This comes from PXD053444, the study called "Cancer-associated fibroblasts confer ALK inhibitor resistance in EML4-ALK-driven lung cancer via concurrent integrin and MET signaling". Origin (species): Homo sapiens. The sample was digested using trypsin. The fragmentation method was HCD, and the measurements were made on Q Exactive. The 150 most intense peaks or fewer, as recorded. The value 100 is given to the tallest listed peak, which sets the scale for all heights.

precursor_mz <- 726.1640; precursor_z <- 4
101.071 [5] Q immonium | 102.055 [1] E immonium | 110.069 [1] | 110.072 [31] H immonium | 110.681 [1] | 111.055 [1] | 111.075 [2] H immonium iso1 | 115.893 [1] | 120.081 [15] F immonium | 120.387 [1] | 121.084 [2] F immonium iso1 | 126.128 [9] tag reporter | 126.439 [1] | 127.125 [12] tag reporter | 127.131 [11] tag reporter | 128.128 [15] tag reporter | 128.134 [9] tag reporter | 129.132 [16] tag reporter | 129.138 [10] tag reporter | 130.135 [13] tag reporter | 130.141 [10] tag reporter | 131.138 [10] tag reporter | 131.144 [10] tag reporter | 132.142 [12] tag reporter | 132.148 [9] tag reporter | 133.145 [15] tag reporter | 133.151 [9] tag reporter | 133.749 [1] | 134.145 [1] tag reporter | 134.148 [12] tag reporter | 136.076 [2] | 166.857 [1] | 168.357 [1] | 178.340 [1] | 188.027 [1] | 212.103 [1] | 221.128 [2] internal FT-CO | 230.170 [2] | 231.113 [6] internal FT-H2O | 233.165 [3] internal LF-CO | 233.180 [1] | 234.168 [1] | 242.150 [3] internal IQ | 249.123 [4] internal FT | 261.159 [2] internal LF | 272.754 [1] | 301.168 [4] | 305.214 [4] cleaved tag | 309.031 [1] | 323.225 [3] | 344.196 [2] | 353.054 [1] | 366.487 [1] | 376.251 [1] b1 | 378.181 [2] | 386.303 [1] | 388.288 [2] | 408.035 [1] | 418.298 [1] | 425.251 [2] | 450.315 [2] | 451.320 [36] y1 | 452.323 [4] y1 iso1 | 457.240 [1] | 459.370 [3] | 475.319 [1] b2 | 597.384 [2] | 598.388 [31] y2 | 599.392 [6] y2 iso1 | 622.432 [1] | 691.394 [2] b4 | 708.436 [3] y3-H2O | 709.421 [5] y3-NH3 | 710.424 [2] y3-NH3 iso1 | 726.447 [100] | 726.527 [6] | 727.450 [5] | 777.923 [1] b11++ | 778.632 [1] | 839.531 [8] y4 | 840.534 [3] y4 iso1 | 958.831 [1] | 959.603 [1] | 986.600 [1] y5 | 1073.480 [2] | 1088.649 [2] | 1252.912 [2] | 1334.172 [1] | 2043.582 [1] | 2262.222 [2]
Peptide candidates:
1. [+304.2071]-AVSEVC[+57.0215]RIPTHLFTFIQFK[+304.2071] [90%]
Modifications: a TMTpro tag on the N-terminus, carbamidomethylation on C6 and a TMTpro tag on K19 | Monoisotopic mass: 2900.6232 Da | Mass error: +1.3 ppm | Matched intensity: 68% | Measured neutral mass: 2900.627 Da